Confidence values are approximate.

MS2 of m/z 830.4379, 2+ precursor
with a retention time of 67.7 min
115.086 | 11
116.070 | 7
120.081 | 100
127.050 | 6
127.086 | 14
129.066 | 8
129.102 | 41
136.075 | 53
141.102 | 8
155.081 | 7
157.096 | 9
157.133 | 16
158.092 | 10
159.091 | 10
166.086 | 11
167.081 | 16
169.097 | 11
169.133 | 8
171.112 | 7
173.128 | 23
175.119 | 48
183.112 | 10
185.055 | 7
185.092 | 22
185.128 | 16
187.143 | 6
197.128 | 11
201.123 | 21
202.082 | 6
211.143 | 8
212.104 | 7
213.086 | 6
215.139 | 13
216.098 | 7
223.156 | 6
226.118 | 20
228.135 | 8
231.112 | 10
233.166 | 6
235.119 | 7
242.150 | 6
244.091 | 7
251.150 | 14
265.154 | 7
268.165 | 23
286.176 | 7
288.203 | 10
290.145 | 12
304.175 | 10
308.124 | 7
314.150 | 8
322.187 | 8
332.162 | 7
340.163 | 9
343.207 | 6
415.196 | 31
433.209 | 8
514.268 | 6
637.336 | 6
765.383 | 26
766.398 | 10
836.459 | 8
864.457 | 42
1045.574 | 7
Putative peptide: HLALSDQVPSFTVVF
Conf.: very high, 99%
Competing matches: nothing close
Monoisotopic mass: 1658.8668 Da | Precursor error: -3.3 ppm | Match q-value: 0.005 | Specificity: one end was not made by the enzyme | Stretches of unproven order: H1-L2, L4-D6, P9-V13
Assignments:
115.086 | 11 <unassigned>
116.070 | 7 <unassigned>
120.081 | 100 <F immonium>
127.050 | 6 <unassigned>
127.086 | 14 <unassigned>
129.066 | 8 <unassigned>
129.102 | 41 <unassigned>
136.075 | 53 <unassigned>
141.102 | 8 <unassigned>
155.081 | 7 <unassigned>
157.096 | 9 <unassigned>
157.133 | 16 <unassigned>
158.092 | 10 <unassigned>
159.091 | 10 <unassigned>
166.086 | 11 <y1+>
167.081 | 16 <unassigned>
169.097 | 11 <unassigned>
169.133 | 8 <unassigned>
171.112 | 7 <unassigned>
173.128 | 23 <unassigned>
175.119 | 48 <unassigned>
183.112 | 10 <unassigned>
185.055 | 7 <unassigned>
185.092 | 22 <unassigned>
185.128 | 16 <unassigned>
187.143 | 6 <unassigned>
197.128 | 11 <unassigned>
201.123 | 21 <unassigned>
202.082 | 6 <unassigned>
211.143 | 8 <unassigned>
212.104 | 7 <unassigned>
213.086 | 6 <unassigned>
215.139 | 13 <unassigned>
216.098 | 7 <unassigned>
223.156 | 6 <a2+>
226.118 | 20 <unassigned>
228.135 | 8 <unassigned>
231.112 | 10 <unassigned>
233.166 | 6 <unassigned>
235.119 | 7 <unassigned>
242.150 | 6 <unassigned>
244.091 | 7 <unassigned>
251.150 | 14 <b2+>
265.154 | 7 <y2+>
268.165 | 23 <unassigned>
286.176 | 7 <unassigned>
288.203 | 10 <unassigned>
290.145 | 12 <unassigned>
304.175 | 10 <b3-H2O+>
308.124 | 7 <unassigned>
314.150 | 8 <int PSF-H2O>
322.187 | 8 <b3+>
332.162 | 7 <int PSF>
340.163 | 9 <unassigned>
343.207 | 6 <unassigned>
415.196 | 31 <unassigned>
433.209 | 8 <int PSFT>
514.268 | 6 <unassigned>
637.336 | 6 <b6+>
765.383 | 26 <b7+>
766.398 | 10 <unassigned>
836.459 | 8 <a8+>
864.457 | 42 <b8+>
1045.574 | 7 <unassigned>

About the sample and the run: Peptides were generated by digestion with trypsin. MS/MS fragmentation: HCD.